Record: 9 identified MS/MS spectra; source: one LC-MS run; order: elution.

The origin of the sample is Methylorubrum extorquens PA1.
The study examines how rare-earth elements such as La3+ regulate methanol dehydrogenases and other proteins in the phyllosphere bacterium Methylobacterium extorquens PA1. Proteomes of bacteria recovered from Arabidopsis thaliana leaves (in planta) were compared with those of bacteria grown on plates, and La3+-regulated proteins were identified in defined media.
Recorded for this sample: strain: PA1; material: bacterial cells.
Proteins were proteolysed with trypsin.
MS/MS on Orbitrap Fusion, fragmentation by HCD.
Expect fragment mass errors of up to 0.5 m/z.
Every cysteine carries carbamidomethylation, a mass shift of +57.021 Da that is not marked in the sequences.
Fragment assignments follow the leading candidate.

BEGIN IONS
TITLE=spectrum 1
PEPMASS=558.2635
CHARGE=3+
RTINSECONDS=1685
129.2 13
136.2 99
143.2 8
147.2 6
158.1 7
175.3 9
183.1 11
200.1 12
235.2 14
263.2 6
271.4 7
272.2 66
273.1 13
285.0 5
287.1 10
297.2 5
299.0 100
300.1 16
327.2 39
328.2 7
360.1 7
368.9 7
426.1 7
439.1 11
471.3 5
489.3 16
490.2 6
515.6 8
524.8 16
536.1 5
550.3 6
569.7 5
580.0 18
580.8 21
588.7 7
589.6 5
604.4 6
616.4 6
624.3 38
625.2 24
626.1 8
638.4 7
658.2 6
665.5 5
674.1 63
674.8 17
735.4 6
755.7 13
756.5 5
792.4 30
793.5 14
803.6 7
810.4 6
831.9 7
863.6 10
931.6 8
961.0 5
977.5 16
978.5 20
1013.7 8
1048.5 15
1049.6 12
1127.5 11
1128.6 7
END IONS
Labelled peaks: [(147.2, "y1"), (360.1, "y3"), (489.3, "y4"), (604.4, "y5"), (735.4, "y6"), (792.4, "y7"), (977.5, "y9"), (1048.5, "y10"), (524.8, "y10++"), (624.3, "y12++"), (674.1, "y13++"), (327.2, "b2"), (426.1, "b3"), (810.4, "b7"), (129.2, "y1-H2O"), (471.3, "y4-H2O"), (580.0, "y11-H2O++"), (299.0, "a2"), (136.2, "imm(Y)"), (490.2, "y4 isotope"), (793.5, "y7 isotope"), (1049.6, "y10 isotope")]
Best candidate: YYVAQANAGMDEGRK (prob. 0.99)

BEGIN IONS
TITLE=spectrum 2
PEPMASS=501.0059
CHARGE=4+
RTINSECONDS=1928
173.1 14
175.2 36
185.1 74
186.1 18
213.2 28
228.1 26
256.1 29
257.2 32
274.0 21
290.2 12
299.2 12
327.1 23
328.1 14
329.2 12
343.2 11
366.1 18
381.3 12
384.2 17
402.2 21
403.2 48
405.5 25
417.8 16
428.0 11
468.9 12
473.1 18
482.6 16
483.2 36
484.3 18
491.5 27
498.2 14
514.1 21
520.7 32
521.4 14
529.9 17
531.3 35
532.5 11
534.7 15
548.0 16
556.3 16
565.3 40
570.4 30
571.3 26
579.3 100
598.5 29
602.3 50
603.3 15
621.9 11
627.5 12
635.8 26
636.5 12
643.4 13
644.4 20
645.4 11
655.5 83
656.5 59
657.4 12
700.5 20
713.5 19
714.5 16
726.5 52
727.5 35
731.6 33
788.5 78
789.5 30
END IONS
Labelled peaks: [(175.2, "y1"), (290.2, "y2"), (403.2, "y3"), (531.3, "y4"), (602.3, "y5"), (731.6, "y6"), (644.4, "y12++"), (529.9, "b10++"), (579.3, "b11++"), (700.5, "b13++"), (520.7, "y14+++ or b10-H2O++"), (603.3, "y5 isotope")]
Best candidate: ANEKRDGEGTVIEAQLDR (prob. 0.99)

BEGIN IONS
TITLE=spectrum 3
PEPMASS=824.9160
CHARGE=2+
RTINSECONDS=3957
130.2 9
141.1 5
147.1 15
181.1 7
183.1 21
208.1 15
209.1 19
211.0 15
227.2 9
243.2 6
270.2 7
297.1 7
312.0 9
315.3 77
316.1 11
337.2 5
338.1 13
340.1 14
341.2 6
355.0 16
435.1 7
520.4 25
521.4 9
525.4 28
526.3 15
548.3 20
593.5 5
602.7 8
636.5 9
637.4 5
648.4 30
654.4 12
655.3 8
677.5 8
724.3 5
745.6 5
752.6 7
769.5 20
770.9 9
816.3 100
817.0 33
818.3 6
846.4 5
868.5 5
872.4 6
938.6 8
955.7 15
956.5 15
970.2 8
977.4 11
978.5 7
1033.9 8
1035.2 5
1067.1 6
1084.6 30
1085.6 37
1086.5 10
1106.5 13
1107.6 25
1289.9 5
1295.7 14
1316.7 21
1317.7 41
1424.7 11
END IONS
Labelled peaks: [(147.1, "y1"), (315.3, "y3"), (525.4, "y5"), (654.4, "y6"), (769.5, "y7"), (955.7, "y8"), (1084.6, "y9"), (130.2, "y1-NH3"), (636.5, "y6-H2O"), (938.6, "y8-NH3"), (208.1, "b2-H2O"), (209.1, "b2-NH3"), (337.2, "b3-H2O"), (338.1, "b3-NH3"), (435.1, "b4-NH3"), (548.3, "b5-NH3"), (677.5, "b6-NH3"), (1106.5, "b9-H2O"), (1107.6, "b9-NH3"), (1316.7, "b11-H2O"), (1317.7, "b11-NH3"), (816.3, "precursor-H2O++")]
Best candidate: QPEPIEWDEPLPAK (prob. 0.99)

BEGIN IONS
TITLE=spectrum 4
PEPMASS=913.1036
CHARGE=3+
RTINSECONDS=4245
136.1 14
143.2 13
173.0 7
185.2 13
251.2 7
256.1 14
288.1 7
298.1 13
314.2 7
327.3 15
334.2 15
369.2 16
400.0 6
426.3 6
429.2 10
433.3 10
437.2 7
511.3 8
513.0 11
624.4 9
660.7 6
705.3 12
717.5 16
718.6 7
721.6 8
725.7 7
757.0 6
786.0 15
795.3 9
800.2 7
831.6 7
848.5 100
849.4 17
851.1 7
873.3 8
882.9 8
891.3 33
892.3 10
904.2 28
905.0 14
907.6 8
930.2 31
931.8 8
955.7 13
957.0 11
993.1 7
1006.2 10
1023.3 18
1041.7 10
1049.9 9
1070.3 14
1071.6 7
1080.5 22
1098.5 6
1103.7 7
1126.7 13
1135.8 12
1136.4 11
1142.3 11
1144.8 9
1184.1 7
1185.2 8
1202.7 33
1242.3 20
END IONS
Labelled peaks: [(1126.7, "y10"), (800.2, "y15++"), (848.5, "y16++"), (930.2, "y17++"), (1023.3, "y18++"), (1080.5, "y19++"), (251.2, "b2"), (334.2, "b3-H2O"), (433.3, "b4-H2O"), (136.1, "imm(Y)")]
Best candidate: YSTVQNWYPGDNEGKGGIYNFVTK (prob. 0.90)

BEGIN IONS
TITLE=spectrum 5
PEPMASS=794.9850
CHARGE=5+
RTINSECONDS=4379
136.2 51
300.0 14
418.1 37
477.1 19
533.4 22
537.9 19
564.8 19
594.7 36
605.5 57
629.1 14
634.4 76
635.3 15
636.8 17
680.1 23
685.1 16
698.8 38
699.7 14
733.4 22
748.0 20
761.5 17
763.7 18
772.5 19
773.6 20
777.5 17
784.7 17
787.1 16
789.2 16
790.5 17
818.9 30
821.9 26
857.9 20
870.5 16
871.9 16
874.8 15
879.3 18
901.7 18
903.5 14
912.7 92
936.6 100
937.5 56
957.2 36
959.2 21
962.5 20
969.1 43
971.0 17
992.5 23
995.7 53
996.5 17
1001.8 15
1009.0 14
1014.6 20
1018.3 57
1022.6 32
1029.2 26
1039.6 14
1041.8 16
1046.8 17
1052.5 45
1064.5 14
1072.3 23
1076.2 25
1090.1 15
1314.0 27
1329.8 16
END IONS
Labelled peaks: [(418.1, "y4"), (533.4, "y5"), (634.4, "y6"), (1314.0, "y13"), (912.7, "y18++"), (969.1, "y19++"), (605.5, "b11++"), (698.8, "b12++"), (821.9, "b14++"), (936.6, "b16++"), (1018.3, "b17++"), (1329.8, "b23++"), (962.5, "b25+++"), (1041.8, "y20-H2O++"), (992.5, "b9-NH3"), (879.3, "b15++ or b8-NH3"), (136.2, "imm(Y)"), (635.3, "y6 isotope")]
Best candidate: RPEGGNREITVWCSNDYLGMGQHPEVVAALTDTAAR (prob. 0.90)

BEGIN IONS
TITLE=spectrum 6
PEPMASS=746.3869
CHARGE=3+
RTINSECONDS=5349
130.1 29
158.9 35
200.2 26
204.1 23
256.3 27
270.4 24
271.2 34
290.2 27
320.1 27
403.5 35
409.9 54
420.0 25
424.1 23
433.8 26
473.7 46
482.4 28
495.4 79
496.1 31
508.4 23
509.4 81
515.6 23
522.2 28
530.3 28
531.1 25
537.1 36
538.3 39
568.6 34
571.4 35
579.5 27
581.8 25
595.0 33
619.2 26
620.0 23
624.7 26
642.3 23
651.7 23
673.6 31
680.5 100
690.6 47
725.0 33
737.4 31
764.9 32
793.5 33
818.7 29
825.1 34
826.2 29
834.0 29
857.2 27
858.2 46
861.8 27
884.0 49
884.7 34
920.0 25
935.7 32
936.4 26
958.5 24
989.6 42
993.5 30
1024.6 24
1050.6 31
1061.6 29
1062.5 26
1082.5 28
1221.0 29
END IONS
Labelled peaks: [(204.1, "y2"), (424.1, "y4"), (538.3, "y5"), (680.5, "y7"), (793.5, "y8"), (1050.6, "y10"), (320.1, "b2"), (409.9, "b8++"), (473.7, "b9++"), (509.4, "b10++"), (936.4, "b19++"), (130.1, "y1-NH3"), (530.3, "b4-H2O"), (158.9, "imm(W)")]
Best candidate: YREVGAAAQAVAAWLAANGYGK (prob. 0.99)

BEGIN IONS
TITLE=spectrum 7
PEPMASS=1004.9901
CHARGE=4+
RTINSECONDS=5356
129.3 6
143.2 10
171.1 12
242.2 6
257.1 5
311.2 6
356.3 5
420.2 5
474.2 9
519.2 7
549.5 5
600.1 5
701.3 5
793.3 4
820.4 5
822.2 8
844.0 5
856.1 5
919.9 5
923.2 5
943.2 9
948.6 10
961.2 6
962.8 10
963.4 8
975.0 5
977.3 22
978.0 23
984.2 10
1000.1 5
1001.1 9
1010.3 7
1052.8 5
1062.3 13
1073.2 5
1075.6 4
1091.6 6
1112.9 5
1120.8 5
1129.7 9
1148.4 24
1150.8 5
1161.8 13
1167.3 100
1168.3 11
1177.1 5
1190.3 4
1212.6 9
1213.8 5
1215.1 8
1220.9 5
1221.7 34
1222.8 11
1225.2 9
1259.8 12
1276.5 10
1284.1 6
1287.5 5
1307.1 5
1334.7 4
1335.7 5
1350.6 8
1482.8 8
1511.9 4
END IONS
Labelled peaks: [(948.6, "y9"), (1334.7, "y13"), (977.3, "y18++"), (1112.9, "y21++"), (1177.1, "y22++"), (1212.6, "y23++"), (1276.5, "y24++"), (1148.4, "y33+++"), (1167.3, "y34+++"), (1221.7, "y35+++"), (171.1, "b2"), (356.3, "b4"), (519.2, "b5"), (1259.8, "b25-H2O++"), (143.2, "a2"), (963.4, "a10"), (1062.3, "y20++ or b11")]
Best candidate: VAANYGGNDEAANAFKAETGIPVFKFDVGDLASCEAGIK (prob. 0.90)

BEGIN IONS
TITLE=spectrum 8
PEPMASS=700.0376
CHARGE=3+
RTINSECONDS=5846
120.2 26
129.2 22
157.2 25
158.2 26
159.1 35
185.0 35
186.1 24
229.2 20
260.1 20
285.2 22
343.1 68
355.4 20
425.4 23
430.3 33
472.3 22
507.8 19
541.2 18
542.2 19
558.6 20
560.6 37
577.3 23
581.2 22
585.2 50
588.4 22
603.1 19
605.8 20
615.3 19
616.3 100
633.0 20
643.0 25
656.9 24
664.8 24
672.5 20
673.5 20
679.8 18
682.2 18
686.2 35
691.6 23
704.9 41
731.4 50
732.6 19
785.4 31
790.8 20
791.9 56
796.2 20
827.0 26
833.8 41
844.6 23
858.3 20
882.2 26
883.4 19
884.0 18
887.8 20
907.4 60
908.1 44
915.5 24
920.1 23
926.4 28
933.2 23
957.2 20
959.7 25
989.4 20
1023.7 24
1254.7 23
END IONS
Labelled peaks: [(343.1, "y3"), (430.3, "y4"), (616.3, "y5"), (731.4, "y6"), (844.6, "y7"), (185.0, "b2"), (355.4, "b4"), (672.5, "b7"), (1254.7, "b13"), (158.2, "y1-NH3"), (229.2, "y2-NH3"), (157.2, "a2 or y1-H2O"), (159.1, "imm(W)"), (732.6, "y6 isotope")]
Best candidate: IAIGPGYPLGTVDLDWSPAR (prob. 0.99)

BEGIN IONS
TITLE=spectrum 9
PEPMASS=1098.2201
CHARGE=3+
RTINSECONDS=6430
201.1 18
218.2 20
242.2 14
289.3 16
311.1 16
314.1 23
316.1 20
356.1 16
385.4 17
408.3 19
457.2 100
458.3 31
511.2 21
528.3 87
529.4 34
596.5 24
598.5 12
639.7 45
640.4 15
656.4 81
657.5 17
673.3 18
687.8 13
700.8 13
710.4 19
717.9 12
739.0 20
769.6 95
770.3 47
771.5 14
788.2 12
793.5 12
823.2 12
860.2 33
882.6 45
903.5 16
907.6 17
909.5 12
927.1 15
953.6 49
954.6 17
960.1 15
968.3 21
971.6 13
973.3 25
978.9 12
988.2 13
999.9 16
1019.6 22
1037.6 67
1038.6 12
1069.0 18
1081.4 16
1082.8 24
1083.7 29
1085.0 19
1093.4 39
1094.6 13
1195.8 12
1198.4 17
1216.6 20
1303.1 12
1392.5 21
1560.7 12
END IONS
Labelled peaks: [(218.2, "y2"), (289.3, "y3"), (457.2, "y5"), (528.3, "y6"), (656.4, "y7"), (769.6, "y8"), (385.4, "y8++"), (882.6, "y9"), (953.6, "y10"), (1082.8, "y11"), (1195.8, "y12"), (598.5, "y12++"), (1093.4, "y21++"), (201.1, "b2"), (1037.6, "b10"), (311.1, "b3-H2O"), (408.3, "b4-H2O"), (793.5, "b8-H2O"), (1019.6, "b10-H2O"), (458.3, "y5 isotope"), (529.4, "y6 isotope"), (657.5, "y7 isotope"), (954.6, "y10 isotope"), (1038.6, "b10 isotope")]
Best candidate: LSQPLNSALIADDEEDADEALEAIIQAPAAAK (prob. 0.90)